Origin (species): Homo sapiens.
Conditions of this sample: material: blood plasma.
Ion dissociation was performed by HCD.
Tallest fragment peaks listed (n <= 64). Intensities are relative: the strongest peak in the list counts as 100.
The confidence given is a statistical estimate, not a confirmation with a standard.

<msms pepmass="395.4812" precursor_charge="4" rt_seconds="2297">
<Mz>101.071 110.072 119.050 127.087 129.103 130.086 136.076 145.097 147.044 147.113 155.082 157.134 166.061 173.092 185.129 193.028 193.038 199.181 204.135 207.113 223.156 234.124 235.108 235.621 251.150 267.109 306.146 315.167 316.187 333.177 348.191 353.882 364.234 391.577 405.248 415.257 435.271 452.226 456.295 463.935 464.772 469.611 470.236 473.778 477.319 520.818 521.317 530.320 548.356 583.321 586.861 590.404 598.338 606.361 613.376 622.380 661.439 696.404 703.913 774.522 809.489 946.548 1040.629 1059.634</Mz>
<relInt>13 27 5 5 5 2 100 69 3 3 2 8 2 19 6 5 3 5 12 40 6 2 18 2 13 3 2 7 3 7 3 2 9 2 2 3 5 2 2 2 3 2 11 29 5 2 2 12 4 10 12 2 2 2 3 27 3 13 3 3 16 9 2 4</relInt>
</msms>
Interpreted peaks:
136.08	imm Y
145.10	a2
207.11	int. AY-CO
473.78	y8²⁺
622.38	y11²⁺
110.07	imm H
173.09	b2
235.11	int. AY
809.49	y7
696.40	y6
251.15	int. LH
586.86	y10²⁺
530.32	y9²⁺
204.14	y2
470.24	y4
583.32	y5
364.23	int. LLH
946.55	y8
157.13	int. AL-CO
333.18	y3
315.17	y3-H2O
223.16	int. LH-CO
185.13	int. AL
129.10	y1-H2O
477.32	int. LLHL
435.27	int. ALLH
1059.63	y9
464.77	y8-H2O²⁺
415.26	y11³⁺
348.19	int. YAL
703.91	y12²⁺
613.38	y11-H2O²⁺
267.11	int. HE
147.11	y1
316.19	y8³⁺
521.32	y9-H2O²⁺
405.25	y7²⁺
391.58	y10³⁺
155.08	b2-H2O
353.88	y9³⁺
130.09	y1-NH3
235.62	y4²⁺
452.23	y4-H2O
469.61	y12³⁺
306.15	int. AYA
Proposed sequence: TAYALLHLLLHEGK
Chance of being right: 99%
Mods: none; Formula: C74H119N19O19; Calculated mass: 1577.8930 Da; Precursor mass error: +1.7 ppm; Backbone bonds with an ion: 12 of 13; Observed mass: 1577.896 Da; Stretches of unproven order: T1-A2